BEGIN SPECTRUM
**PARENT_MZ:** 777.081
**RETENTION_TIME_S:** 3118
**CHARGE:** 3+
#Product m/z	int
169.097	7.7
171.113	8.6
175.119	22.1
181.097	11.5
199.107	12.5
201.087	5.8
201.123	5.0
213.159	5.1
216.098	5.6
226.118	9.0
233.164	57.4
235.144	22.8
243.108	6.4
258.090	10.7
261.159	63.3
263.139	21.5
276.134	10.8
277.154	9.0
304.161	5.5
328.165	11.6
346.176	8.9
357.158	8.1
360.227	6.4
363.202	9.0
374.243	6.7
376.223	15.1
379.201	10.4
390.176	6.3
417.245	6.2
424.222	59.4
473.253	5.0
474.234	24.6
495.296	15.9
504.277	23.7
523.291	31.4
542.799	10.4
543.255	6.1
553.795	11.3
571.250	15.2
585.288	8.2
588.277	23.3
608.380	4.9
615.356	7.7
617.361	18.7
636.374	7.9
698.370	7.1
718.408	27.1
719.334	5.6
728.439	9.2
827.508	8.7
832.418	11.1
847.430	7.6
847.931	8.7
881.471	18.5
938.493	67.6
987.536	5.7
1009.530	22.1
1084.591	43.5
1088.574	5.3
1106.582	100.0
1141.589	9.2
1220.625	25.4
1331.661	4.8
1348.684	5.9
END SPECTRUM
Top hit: FLYVIPTFQNPAGYTLSLER
Reliability: firm
Theoretical neutral mass: 2328.2154 Da; Cleavages seen: 16 of 19; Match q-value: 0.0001; Source protein: Aminotransferase, class I (COPRO5265_0556, B5Y814); Organism: Coprothermobacter proteolyticus; Measured neutral mass: 2328.221 Da; Stretches of unproven order: F1-L2, P6-F8
Peak labels: y1 175.12, y2 304.16, y3 417.25, y4 504.28, y5 617.36, y6 718.41, y7 881.47, y8 938.49, y9 1009.53, y10 1106.58, y10++ 553.80, y11 1220.63, y12 1348.68, y15++ 847.43, b2 261.16, b3 424.22, b4 523.29, b5 636.37, y10-H2O 1088.57, y12-NH3 1331.66, a2 233.16, a4 495.30, a5 608.38, internal PA 169.10, internal PT-CO 171.11, internal PT-H2O 181.10, internal PT 199.11, internal LS 201.12, internal VI 213.16, internal PAG 226.12, internal YV-CO 235.14, internal QN 243.11, internal YV 263.14, internal FQ 276.13, internal LY 277.15, internal PTF-H2O 328.17, internal PTF 346.18, internal LYV 376.22, internal FQN 390.18, internal PTFQ 474.23, internal PTFQN 588.28, y15++ isotope 847.93

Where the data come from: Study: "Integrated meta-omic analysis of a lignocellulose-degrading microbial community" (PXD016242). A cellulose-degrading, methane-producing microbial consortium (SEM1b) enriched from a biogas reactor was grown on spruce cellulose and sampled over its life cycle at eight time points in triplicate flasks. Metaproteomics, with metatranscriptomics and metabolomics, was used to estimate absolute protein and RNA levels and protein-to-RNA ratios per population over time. Sample conditions: organism: SEM1b microbial consortium (Ruminiclostridium thermocellum, Coprothermobacter proteolyticus, Methanothermobacter thermautotrophicus and others); material: cells from culture; medium: spruce cellulose medium; time: 18 h. The sample was digested using trypsin. The instrument was Q Exactive, and the fragmentation method was HCD.